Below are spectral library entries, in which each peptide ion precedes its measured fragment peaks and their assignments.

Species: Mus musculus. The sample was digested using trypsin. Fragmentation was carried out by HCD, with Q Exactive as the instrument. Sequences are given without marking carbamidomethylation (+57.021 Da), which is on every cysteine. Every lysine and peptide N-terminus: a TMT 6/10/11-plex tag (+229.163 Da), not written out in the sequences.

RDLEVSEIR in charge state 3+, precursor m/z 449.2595
102.055 → 0.30 imm. E
110.072 → 0.03
112.087 → 0.09 imm. R-NH3
114.092 → 0.05
115.087 → 0.08
116.071 → 0.13
123.117 → 0.12
143.094 → 0.11
156.113 → 0.13
157.109 → 0.04 y1-H2O
158.092 → 0.18 y1-NH3
158.118 → 0.15
175.119 → 0.67 y1
183.113 → 0.05
184.133 → 0.10
188.128 → 0.18
189.087 → 0.03 internal SE-CO
193.639 → 0.21 b1++
199.072 → 0.04 internal SE-H2O
202.107 → 0.15
212.985 → 0.05
215.160 → 0.43
217.082 → 0.10 internal SE
230.170 → 0.17 tag ion
243.134 → 0.03 internal LE
251.153 → 0.42 b2++
261.181 → 0.05
263.160 → 0.06
271.176 → 0.16 y2-NH3
284.683 → 0.10
285.014 → 0.05
288.191 → 0.03
288.203 → 1.00 y2
299.029 → 0.08
307.695 → 0.05 b3++
317.040 → 0.05
319.223 → 0.03
346.862 → 0.05
347.032 → 0.14
358.218 → 0.28
364.872 → 0.06
372.216 → 0.39 b4++
375.250 → 0.03
376.275 → 0.07
386.272 → 0.03 b1
388.892 → 0.03
407.752 → 0.11
417.246 → 0.06 y3
421.752 → 0.09 b5++
451.269 → 0.08
456.261 → 0.18 b6-H2O++
465.266 → 0.23 b6++
484.272 → 0.50 b2-NH3
504.278 → 0.26 y4
515.790 → 0.16
520.782 → 0.07 b7-H2O++
529.788 → 0.24 b7++
597.356 → 0.20 b3-NH3
603.346 → 0.17 y5
726.400 → 0.16 b4-NH3
743.425 → 0.08 b4
845.470 → 0.05 y7
901.533 → 0.03
911.516 → 0.04 b6-H2O
How sure: 99%

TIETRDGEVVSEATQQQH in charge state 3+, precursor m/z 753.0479
101.071 → 0.15 imm. Q
102.055 → 0.09 imm. E
110.072 → 0.94 imm. H
156.077 → 1.00 y1
173.150 → 0.08
175.119 → 0.09
176.160 → 0.08
217.082 → 0.07 internal SE
220.120 → 0.08
221.104 → 0.10
230.114 → 0.07 internal TQ
230.171 → 0.65 tag ion
239.114 → 0.15
240.098 → 0.14
248.115 → 0.13
249.099 → 0.24
257.124 → 0.07 internal QQ
266.125 → 0.09 y2-H2O
267.109 → 0.27 y2-NH3
276.167 → 0.11
331.219 → 0.13 b1
367.271 → 0.23
373.183 → 0.08 internal TRD
376.277 → 0.24
395.167 → 0.12 y3-NH3
415.750 → 0.16 b5++
424.756 → 0.36
431.792 → 0.07
437.272 → 0.27
444.302 → 0.14 b2
473.264 → 0.75 b6++
495.821 → 0.07
496.314 → 0.13
566.295 → 0.15 b8++
573.345 → 0.40 b3
611.357 → 0.10
615.831 → 0.12 b9++
651.366 → 0.07
665.364 → 0.19 b10++
667.901 → 0.20
699.875 → 0.10 b11-H2O++
723.415 → 0.14
732.422 → 0.32
744.909 → 0.07
745.411 → 0.52
759.401 → 0.09
764.397 → 0.07 b12-H2O++
773.404 → 0.30 b12++
808.922 → 0.17 b13++
850.439 → 0.13 b14-H2O++
859.448 → 0.09 b14++
862.574 → 0.07
868.459 → 0.08
914.467 → 0.07 b15-H2O++
923.973 → 0.11
945.523 → 0.19 b6
987.502 → 0.07 b16++
1331.693 → 0.06
1332.691 → 0.10
1334.693 → 0.08
1347.699 → 0.07
1348.707 → 0.08
1349.704 → 0.14
1350.710 → 0.16
How sure: 99%

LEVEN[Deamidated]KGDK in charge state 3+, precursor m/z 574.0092
110.072 → 0.06
155.126 → 0.04
156.123 → 0.06
158.118 → 0.05
159.134 → 0.03
173.150 → 0.08
175.119 → 0.06
176.160 → 0.07
186.076 → 0.03
186.153 → 0.10
188.128 → 0.03
188.160 → 0.05
229.167 → 0.02
230.170 → 1.00 tag ion
315.260 → 0.12 a1
326.170 → 0.03
343.255 → 0.16 b1
376.276 → 0.54 y1
444.303 → 0.05 a2
452.793 → 0.02
453.295 → 0.37 y4++
472.297 → 0.26 b2
489.361 → 0.09
499.260 → 0.03
510.809 → 0.07 y5++
520.590 → 0.03
530.314 → 0.07 y3-H2O
543.371 → 0.03 a3
548.325 → 0.10 y3
571.366 → 0.06 b3
624.367 → 0.03
624.865 → 0.08 y7++
659.320 → 0.10
672.875 → 0.14 b8++
680.380 → 0.02 y8-H2O++
681.880 → 0.08
689.386 → 0.05 y8++
700.408 → 0.07 b4
733.436 → 0.03
745.929 → 0.04
746.428 → 0.05
747.459 → 0.02
748.457 → 0.04
750.465 → 0.10
773.436 → 0.03
773.941 → 0.04
774.440 → 0.07
781.447 → 0.07
781.946 → 0.11
782.448 → 0.18
782.949 → 0.29
815.436 → 0.20 b5
989.541 → 0.03
990.548 → 0.05
992.552 → 0.05
1094.601 → 0.02
1188.620 → 0.02
1189.624 → 0.06
1391.753 → 0.03
1393.756 → 0.02
1405.766 → 0.03
1406.750 → 0.03
1407.760 → 0.03
1409.772 → 0.06
How sure: 99%

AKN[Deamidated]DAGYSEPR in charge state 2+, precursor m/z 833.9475
112.087 → 0.03 imm. R-NH3
115.087 → 0.03
116.071 → 0.07
140.082 → 0.07
142.086 → 0.06
144.102 → 0.03
156.129 → 0.02
158.093 → 0.06 y1-NH3
158.118 → 0.56
158.136 → 0.03
170.118 → 0.06
172.133 → 0.02
175.119 → 0.28 y1
176.160 → 0.02
184.134 → 0.11
186.076 → 0.26
188.128 → 0.17
188.160 → 0.03
200.129 → 0.08
202.144 → 0.08
212.140 → 0.07
228.159 → 0.02
230.139 → 0.02
230.170 → 0.34 tag ion
244.155 → 0.05
254.161 → 0.03 y2-H2O
255.145 → 0.15 y2-NH3
271.202 → 0.03
272.172 → 1.00 y2
273.213 → 0.02 a1
301.208 → 0.09 b1
319.223 → 0.03
329.171 → 0.08
338.741 → 0.02
347.217 → 0.03
373.197 → 0.12
375.250 → 0.13
377.191 → 0.05
387.250 → 0.16
440.873 → 0.02
444.763 → 0.06
562.372 → 0.02
588.316 → 0.02 internal KN[Deamidated]D
630.471 → 0.09 a2
658.465 → 0.11 b2
675.488 → 0.02
676.474 → 0.10
684.353 → 0.03
698.362 → 0.02 b9++
698.861 → 0.03 b9++ M+1
773.492 → 0.36 b3
779.368 → 0.38 y7
888.521 → 0.16 b4
894.397 → 0.30 y8
992.404 → 0.02 y9-NH3
1010.425 → 0.03
1095.102 → 0.02
1180.643 → 0.02
1367.699 → 0.02
1395.715 → 0.03 b9
1396.706 → 0.04
1492.737 → 0.02
1509.761 → 0.06
1511.736 → 0.05
How sure: 99%